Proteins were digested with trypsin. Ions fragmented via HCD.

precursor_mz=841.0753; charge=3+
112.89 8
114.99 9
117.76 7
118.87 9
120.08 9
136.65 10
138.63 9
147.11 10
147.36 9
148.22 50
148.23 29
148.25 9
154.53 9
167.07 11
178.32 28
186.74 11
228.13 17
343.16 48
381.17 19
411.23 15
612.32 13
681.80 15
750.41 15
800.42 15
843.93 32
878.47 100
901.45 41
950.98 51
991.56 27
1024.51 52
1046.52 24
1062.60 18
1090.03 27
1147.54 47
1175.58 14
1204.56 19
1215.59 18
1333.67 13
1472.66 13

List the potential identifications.
LNDMFVDTHNTGNALGAGLQAAYK
Estimated confidence: 99%
Alternatives: none found

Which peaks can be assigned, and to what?
120.08 = immonium F | 147.11 = y1 | 228.13 = b2 | 343.16 = b3 | 411.23 = y8^2+ | 750.41 = y7 | 843.93 = y17^2+ | 878.47 = y9 | 901.45 = y18^2+ | 950.98 = y19^2+ | 991.56 = y10 | 1024.51 = y20^2+ | 1062.60 = y11 | 1090.03 = y21^2+ | 1147.54 = y22^2+ | 1204.56 = y23^2+

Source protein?
WW domain-containing protein (Rt10032_c03g1233, A0A511KBB0, Rhodotorula toruloides), residues 560 to 583 (not unique: other genes encoding it, 2).